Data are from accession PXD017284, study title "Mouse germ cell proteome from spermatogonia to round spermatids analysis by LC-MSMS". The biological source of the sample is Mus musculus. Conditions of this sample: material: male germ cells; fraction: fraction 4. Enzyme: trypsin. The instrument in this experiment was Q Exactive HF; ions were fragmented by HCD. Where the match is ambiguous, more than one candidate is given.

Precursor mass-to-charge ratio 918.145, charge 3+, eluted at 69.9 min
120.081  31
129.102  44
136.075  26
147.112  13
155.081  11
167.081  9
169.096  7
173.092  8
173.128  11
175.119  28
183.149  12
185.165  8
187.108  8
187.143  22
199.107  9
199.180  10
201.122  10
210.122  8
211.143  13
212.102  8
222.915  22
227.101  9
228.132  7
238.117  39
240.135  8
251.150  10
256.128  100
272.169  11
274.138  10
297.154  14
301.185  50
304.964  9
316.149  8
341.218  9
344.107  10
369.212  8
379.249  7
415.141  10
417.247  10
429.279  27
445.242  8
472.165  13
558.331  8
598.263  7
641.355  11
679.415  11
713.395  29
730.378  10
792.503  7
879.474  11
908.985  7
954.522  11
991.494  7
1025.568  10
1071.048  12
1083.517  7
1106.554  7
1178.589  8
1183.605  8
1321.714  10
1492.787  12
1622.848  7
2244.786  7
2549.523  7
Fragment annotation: {"147.112": "y1", "301.185": "y3", "429.279": "y4", "679.415": "y6", "792.503": "y7", "1183.605": "y20^2", "173.092": "b2", "274.138": "b3", "129.102": "y1-H2O", "187.108": "y2-NH3", "155.081": "b2-H2O", "256.128": "b3-H2O", "369.212": "b4-H2O", "341.218": "internal NLI", "120.081": "Imm-F", "136.075": "Imm-Y"}
Likeliest peptide: ATTLPTDFHYETDNLIQLHLKPGK (90%)
Modifications: none
Formula: C125H194N32O38
Calculated monoisotopic mass: 2751.4232 Da
Share of listed intensity explained: 41%
Cleavages seen: 8 of 23
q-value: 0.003
From protein: Condensin complex subunit 2 (Ncaph, Q8C156)
Location: 498-521
Taxon: Mus musculus
Order taken from the database: A1-T2, P5-Q17, H19-L20, P22-G23